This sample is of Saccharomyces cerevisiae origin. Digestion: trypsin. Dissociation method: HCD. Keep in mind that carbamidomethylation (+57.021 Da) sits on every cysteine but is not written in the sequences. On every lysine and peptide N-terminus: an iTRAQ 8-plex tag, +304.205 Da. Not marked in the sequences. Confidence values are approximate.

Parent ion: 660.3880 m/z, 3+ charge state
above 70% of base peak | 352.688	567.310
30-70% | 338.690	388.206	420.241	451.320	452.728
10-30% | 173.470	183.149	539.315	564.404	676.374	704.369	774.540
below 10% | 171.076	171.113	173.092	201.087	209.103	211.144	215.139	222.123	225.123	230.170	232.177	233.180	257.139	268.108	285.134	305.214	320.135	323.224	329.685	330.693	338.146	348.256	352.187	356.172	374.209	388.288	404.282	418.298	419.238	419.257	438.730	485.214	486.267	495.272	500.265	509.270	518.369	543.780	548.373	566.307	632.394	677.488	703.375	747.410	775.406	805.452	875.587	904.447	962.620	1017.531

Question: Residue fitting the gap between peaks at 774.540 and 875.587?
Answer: Between the peaks lies a gap of 101.047, matching threonine (T), for which the residue mass is 101.048.

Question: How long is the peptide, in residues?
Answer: 12 amino acid residues.

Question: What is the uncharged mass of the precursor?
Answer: With 1.00728 as the proton mass, (m/z − 1.00728) × 3 = 1978.142 Da.

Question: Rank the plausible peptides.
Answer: DFHAELSTPLLK [firm]

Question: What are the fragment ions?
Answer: int. AE-CO (173.09); int. PL-CO (183.15); int. AE (201.09); int. HA (209.10); int. PL (211.14); int. FH-CO (257.14); int. FH (285.13); whole tag (305.21); int. HAE-H2O (320.14); int. HAE (338.15); b3(2+) (352.69); int. FHA (356.17); b4(2+) (388.21); b1 (420.24); y1 (451.32); b5(2+) (452.73); int. FHAE (485.21); b6-H2O(2+) (500.27); b6(2+) (509.27); a2 (539.32); b7-H2O(2+) (543.78); y2 (564.40); b2 (567.31); a3 (676.37); y3 (677.49); b3 (704.37); a4 (747.41); y4 (774.54); b4 (775.41); y5 (875.59); b5 (904.45); y6 (962.62); b6 (1017.53)